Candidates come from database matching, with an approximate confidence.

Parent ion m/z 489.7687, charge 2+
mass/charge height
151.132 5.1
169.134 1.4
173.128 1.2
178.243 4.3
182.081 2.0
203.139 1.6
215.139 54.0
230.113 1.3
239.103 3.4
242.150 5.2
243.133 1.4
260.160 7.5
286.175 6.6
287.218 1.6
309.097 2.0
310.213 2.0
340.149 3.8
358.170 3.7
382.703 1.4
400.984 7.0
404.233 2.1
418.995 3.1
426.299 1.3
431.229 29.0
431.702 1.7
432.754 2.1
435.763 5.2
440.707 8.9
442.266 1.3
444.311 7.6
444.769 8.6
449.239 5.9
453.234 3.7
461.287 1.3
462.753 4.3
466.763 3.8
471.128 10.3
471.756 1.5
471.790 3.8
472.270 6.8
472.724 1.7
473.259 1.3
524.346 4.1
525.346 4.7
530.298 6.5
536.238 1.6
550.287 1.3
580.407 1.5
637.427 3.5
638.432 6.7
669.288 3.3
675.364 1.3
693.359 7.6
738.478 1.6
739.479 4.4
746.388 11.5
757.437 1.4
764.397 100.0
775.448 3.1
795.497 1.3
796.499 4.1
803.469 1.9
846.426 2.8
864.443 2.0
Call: FPLATYAPV (99%)
Elemental formula: C49H71N9O12 | Monoisotopic mass: 977.5222 Da | Backbone bonds with an ion: 4 of 8
Assignments:
215.14: y2
286.18: y3
431.23: y4-H2O
449.24: y4
530.30: b5
550.29: y5
693.36: b6
746.39: b7-H2O
764.40: b7

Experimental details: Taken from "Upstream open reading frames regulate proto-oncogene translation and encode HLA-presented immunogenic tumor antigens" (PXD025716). Taxon: Homo sapiens. The sample: material: CD34-enriched hematopoietic progenitor cells from mobilized blood; clinical group: benign (no hematological malignancy); extract: HLA class I peptides (W6/32 immunoaffinity); method: nano-LC-MS/MS, Orbitrap Fusion Lumos, CID, positive. Was there a digestion step? No, the peptides were measured without protease treatment. The method of fragmentation was CID.